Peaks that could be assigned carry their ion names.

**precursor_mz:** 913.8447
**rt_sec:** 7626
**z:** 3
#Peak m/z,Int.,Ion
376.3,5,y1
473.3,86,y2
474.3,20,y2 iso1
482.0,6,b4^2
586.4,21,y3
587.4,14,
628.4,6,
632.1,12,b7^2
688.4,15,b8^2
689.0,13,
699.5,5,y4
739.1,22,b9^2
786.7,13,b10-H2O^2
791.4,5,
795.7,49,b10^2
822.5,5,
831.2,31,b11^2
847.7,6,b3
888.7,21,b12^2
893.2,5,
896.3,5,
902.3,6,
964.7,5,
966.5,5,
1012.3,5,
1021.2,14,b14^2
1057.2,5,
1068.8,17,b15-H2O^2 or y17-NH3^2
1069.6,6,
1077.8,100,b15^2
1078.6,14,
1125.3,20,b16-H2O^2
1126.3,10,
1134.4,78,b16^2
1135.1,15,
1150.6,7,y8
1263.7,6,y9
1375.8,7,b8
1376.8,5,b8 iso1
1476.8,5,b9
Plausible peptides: {"(tmt)-K(tmt)FLDGNELTLADC(triox)NLLPK(tmt)": "85%"}
Modifications: a TMT 6/10/11-plex tag on the N-terminus, a TMT 6/10/11-plex tag on K1, trioxidation on C13 and a TMT 6/10/11-plex tag on K18; Chemical formula: C113[13C]12H206N25[15N]3O37S; Error: -0.4 ppm; Bonds covered: 12 of 17; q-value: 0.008; Protein match: Chloride intracellular channel protein 1 (CLIC1, O00299); Protein positions: 166-183; Organism: Homo sapiens; Order not fixed by the main ion series: K1-L3, G5-E7, C13-N14

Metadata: Species sampled: Homo sapiens. Sample conditions: fraction: 18. Digest: trypsin. MS/MS on Orbitrap Fusion Lumos, fragmentation by CID. Fragment masses are of low resolution, good to about 0.5 m/z.